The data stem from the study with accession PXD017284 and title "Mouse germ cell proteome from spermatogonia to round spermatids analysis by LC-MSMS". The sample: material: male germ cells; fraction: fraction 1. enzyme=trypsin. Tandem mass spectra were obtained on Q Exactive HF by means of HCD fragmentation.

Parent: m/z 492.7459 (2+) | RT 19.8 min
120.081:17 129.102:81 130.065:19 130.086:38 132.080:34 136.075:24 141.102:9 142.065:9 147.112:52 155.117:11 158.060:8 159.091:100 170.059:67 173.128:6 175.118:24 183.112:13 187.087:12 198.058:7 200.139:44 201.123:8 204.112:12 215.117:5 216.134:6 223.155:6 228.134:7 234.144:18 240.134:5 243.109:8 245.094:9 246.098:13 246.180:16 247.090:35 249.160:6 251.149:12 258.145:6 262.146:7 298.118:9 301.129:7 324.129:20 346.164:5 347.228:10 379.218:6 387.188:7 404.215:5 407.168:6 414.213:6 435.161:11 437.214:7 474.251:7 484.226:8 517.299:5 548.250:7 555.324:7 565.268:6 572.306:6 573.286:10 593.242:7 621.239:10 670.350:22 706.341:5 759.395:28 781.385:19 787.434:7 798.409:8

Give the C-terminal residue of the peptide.
It is lysine (K).

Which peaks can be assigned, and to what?
y1 147.112, y2 234.144, y3 347.228, y5 555.324, y6 670.350, y7 798.409, y1-H2O 129.102, y1-NH3 130.086, y2-H2O 216.134, y7-NH3 781.385, b2-NH3 298.118, b5-NH3 621.239, DAH internal 324.129, DAHL internal 437.214, imm. W 159.091

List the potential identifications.
WQDAHLSK, secure, 99%

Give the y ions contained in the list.
y1, y2, y3, y5, y6 and y7.

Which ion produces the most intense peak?
m/z 159.091 is imm. W: the immonium ion of tryptophan.

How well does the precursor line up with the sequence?
The m/z calculates to 492.7485, so the error is -5.3 ppm.

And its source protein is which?
DNA-directed RNA polymerase I subunit RPA1 (Polr1a, O35134), residues 853 to 860.